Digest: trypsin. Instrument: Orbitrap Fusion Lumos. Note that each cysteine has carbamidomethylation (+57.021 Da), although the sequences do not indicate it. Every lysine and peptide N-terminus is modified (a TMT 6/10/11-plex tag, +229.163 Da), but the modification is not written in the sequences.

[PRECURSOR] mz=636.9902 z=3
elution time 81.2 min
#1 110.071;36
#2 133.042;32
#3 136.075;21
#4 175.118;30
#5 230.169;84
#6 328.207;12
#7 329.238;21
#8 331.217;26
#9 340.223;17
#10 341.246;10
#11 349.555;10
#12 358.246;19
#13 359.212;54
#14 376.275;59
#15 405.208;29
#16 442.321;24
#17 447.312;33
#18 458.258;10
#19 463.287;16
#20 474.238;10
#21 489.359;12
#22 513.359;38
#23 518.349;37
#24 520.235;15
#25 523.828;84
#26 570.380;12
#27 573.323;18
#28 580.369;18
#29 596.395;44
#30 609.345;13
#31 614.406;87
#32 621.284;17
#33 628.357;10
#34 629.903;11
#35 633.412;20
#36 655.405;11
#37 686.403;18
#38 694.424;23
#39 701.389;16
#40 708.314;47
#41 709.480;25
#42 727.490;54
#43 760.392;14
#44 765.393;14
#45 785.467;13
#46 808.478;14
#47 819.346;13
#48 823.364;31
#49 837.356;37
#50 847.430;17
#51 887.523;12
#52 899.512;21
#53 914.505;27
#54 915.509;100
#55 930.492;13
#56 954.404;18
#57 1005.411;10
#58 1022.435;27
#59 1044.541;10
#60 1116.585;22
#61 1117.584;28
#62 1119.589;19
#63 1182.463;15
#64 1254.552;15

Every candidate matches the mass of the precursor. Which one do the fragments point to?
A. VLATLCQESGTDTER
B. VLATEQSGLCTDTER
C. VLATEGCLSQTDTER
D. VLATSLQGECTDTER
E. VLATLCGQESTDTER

VLATLCGQESTDTER, candidate E. Ion types: b and y; matched: 12 for A, 8 for B, 8 for C, 8 for D and 14 for E.

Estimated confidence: very strong, 99%
Fragment annotation:
ion	m/z
y1	175.12
y3	405.21
y4	520.24
y5	621.28
y6	708.31
y7	837.36
y9	1022.44
y10	1182.46
b1	329.24
b2	442.32
b3	513.36
b4	614.41
b5	727.49
b6	887.52
y7-H2O	819.35
y9-NH3	1005.41
b4-H2O	596.40
b5-H2O	709.48
Imm-C(cam)	133.04
cleaved tag	230.17